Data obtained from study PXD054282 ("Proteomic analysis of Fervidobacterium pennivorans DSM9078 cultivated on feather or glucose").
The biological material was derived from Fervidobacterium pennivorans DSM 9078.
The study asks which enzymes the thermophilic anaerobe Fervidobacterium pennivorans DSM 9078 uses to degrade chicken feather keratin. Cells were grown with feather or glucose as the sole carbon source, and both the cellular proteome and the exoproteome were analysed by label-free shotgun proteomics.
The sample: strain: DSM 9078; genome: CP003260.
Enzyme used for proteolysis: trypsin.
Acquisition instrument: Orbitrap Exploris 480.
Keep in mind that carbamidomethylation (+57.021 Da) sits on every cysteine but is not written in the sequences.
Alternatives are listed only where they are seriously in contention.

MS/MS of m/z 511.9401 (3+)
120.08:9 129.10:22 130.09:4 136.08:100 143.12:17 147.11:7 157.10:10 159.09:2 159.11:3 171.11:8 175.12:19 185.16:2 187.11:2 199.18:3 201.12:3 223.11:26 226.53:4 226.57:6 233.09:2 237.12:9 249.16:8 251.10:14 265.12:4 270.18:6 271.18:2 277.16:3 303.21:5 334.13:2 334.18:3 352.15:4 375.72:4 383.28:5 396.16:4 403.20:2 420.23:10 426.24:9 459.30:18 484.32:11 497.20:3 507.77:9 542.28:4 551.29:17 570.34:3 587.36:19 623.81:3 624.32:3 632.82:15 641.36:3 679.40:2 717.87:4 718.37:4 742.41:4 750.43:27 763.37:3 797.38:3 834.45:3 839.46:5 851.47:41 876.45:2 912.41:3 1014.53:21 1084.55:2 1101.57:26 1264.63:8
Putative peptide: VGIYSYTYQGVKR [99%]
Mods: none | Calculated mass: 1532.7987 Da | Mass error: -0.2 ppm | Explained intensity: 81% | Bond coverage: 11 of 12 | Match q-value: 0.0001 | Species: Fervidobacterium pennivorans | Order taken from the database: G10-V11
Interpreted peaks:
  129.10 a2
  136.08 Y immonium
  143.12 int(GI-CO)
  157.10 b2
  171.11 int(GI)
  175.12 y1
  223.11 int(YS-CO)
  233.09 int(YS-H2O)
  237.12 int(YT-CO)
  249.16 int(IY-CO)
  251.10 int(YS)
  265.12 int(YT)
  270.18 b3
  277.16 int(IY)
  303.21 y2
  352.15 int(SYT)
  375.72 y6²⁺
  426.24 y7²⁺
  459.30 y4
  507.77 y8²⁺
  542.28 y9-H2O²⁺
  551.29 y9²⁺
  570.34 y5-NH3
  587.36 y5
  623.81 y10-H2O²⁺
  624.32 y10-H2O²⁺ isotope
  632.82 y10²⁺
  717.87 y12²⁺
  718.37 y12²⁺ isotope
  750.43 y6
  834.45 y7-NH3
  851.47 y7
  1014.53 y8
  1084.55 y9-NH3
  1101.57 y9
  1264.63 y10